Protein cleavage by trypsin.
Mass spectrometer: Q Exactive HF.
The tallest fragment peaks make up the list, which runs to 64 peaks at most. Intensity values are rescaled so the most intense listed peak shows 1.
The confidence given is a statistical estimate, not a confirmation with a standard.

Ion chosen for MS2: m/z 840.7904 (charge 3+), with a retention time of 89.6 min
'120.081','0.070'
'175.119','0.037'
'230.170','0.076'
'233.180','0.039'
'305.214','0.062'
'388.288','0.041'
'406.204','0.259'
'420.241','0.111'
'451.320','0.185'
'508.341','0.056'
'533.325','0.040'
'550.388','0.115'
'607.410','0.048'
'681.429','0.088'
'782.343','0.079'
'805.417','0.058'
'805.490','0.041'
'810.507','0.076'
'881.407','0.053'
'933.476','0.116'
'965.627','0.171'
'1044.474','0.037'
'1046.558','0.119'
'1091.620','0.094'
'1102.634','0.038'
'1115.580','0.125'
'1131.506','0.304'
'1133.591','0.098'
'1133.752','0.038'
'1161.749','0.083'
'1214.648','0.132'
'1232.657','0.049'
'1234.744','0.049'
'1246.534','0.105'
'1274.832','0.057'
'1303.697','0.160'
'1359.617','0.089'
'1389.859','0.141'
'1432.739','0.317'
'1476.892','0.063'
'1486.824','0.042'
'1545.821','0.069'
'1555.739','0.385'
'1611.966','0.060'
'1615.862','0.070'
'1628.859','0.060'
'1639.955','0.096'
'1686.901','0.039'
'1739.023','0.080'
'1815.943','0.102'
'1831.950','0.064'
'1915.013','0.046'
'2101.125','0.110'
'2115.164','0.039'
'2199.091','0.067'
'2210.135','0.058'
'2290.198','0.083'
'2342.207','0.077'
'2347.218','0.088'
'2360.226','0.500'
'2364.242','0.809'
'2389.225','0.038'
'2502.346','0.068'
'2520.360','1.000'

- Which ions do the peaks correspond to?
  y1 +R 175.119, y4 +GSS 406.204, y7 +FND 782.343, y8 +V 881.407, y9 +Y 1044.474, y10 +S 1131.506, y11 +D 1246.534, y12 +L 1359.617, y14 +PV 1555.739, y16 +LK(tmtpro) 2101.125, b1 +(tmtpro)-D 420.241, b2 +L 533.325, b3 +K(tmtpro) 965.627, b5 +PV 1161.749, b6 +L 1274.832, b7 +D 1389.859, b8 +S 1476.892, b9 +Y 1639.955, b10 +V 1739.023, b13 +FND 2115.164, a5 1133.752, a9 1611.966, precursor 2520.360, immonium F 120.081, cleaved tag 305.214

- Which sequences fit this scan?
  (tmtpro)-DLK(tmtpro)PVLDSYVFNDGSSR
P(correct): 99%
Likely interfering peptide: (tmtpro)-AYHEQLSVAEITNAC(cam)FEPANQMVK(tmtpro) (4+, m/z 840.43): y1 451.320, y2 550.388, y3 681.429, b4 805.417, b5 933.476, b6 1046.558, y7 1091.620, b7 1133.591, b8 1232.657, b9 1303.697, b10 1432.739, b11 1545.821, b14 1831.950